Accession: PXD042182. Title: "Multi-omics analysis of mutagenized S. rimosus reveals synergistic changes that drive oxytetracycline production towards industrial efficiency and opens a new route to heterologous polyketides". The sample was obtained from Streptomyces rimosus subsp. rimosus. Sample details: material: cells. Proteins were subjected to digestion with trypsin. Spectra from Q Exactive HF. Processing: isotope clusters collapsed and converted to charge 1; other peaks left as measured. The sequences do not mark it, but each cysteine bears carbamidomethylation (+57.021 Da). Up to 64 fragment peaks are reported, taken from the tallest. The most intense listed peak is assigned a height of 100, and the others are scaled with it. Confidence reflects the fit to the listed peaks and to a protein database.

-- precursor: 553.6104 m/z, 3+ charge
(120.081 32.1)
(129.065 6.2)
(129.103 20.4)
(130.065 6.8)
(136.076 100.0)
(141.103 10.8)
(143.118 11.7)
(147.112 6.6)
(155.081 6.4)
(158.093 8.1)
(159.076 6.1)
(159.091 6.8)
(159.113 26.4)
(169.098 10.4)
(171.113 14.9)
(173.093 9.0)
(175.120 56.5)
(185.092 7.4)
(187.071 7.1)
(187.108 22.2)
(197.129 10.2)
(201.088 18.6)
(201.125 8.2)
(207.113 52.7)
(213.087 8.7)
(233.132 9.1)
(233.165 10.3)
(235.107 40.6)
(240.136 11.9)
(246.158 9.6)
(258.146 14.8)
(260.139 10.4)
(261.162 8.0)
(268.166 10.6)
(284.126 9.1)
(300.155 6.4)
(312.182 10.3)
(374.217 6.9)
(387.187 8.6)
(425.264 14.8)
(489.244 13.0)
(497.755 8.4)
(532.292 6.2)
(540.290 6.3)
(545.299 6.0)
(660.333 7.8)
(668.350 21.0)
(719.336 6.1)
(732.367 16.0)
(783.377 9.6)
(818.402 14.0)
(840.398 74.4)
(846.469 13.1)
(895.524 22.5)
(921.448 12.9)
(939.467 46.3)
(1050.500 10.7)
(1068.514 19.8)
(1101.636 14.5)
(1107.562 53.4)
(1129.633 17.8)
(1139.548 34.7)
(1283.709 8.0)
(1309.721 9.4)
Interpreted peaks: 175.120 -> y1; 312.182 -> y2; 425.264 -> y3; 540.290 -> y4; 668.350 -> y5; 783.377 -> y6; 840.398 -> y7; 939.467 -> y8; 1068.514 -> y9; 1139.548 -> y10; 235.107 -> b2; 158.093 -> y1-NH3; 921.448 -> y8-H2O; 1050.500 -> y9-H2O; 207.113 -> a2; 143.118 -> AV-CO internal; 159.113 -> VS-CO internal; 169.098 -> VS-H2O internal; 171.113 -> AV internal; 173.093 -> AE-CO internal; 187.108 -> VS internal; 201.088 -> AE internal; 240.136 -> AVS-H2O internal; 258.146 -> AVS internal; 300.155 -> VAE internal; 387.187 -> SVAE internal; 136.076 -> immonium Y
Proposed sequence: YAVSVAEVGDQDLHR
Match confidence: very strong
Alternative assignments: none close
Modifications: none
Theoretical neutral mass: 1657.8060 Da
Precursor error: +2.0 ppm
Intensity explained: 61%
Source protein: DUF503 domain-containing protein (SRIMR7_10710, A0ABY3YX67)
Protein positions: 36-50
Observed mass: 1657.809 Da
Stretches of unproven order: Y1-A2, V3-V5